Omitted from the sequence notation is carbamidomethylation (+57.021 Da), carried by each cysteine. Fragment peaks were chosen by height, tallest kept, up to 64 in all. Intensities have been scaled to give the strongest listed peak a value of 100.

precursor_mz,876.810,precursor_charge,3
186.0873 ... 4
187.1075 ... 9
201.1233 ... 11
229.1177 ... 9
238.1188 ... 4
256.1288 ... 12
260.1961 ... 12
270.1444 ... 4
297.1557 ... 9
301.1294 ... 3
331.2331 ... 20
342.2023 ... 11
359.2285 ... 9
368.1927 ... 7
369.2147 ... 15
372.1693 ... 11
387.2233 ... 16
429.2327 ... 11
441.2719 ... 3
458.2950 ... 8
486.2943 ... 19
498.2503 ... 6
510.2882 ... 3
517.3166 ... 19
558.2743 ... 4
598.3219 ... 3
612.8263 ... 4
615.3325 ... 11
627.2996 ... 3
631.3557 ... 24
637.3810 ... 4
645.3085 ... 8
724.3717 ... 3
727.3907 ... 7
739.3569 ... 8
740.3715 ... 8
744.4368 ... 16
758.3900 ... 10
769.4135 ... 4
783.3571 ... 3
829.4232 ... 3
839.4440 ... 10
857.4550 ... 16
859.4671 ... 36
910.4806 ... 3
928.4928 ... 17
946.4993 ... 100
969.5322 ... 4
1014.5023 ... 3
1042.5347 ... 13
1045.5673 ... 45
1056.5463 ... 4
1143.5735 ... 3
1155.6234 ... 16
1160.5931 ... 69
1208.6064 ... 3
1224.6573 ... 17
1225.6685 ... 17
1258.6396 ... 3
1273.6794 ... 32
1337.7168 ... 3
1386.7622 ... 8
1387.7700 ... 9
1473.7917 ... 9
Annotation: y2 260.1961, y3 331.2331, y4 517.3166, y5 631.3557, y6 744.4368, y7 859.4671, y8 946.4993, y9 1045.5673, y10 1160.5931, y11 1273.6794, y12 1386.7622, y13 1473.7917, b2 187.1075, b4 387.2233, b5 486.2943, b6 615.3325, b8 857.4550, b9 928.4928, b10 1042.5347, b11 1155.6234, y10-NH3 1143.5735, b3-H2O 256.1288, b4-H2O 369.2147, b8-H2O 839.4440, b9-H2O 910.4806, a4 359.2285, a5 458.2950, internal AN 186.0873, internal SL 201.1233, internal VE 229.1177, internal NW 301.1294, internal LVE 342.2023, internal NWA 372.1693, internal SLVE 429.2327, internal LLDV 441.2719, y12 13C 1387.7700
Interpretation: VSSLVEEIANLSLLDVSDLNWALK
Match probability: 99%
PTMs: none; Monoisotopic mass: 2627.4058 Da; Intensity explained: 80%; Backbone bonds with an ion: 19 of 23; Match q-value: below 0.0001; Organism: Caenorhabditis elegans; Residues the ladder does not order: V1-S2, S3-L4, E7-I8, L23-K24

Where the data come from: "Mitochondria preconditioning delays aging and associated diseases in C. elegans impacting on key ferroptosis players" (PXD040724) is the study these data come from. Sample from Caenorhabditis elegans. Digestion enzyme: trypsin. Spectra were acquired on Q Exactive.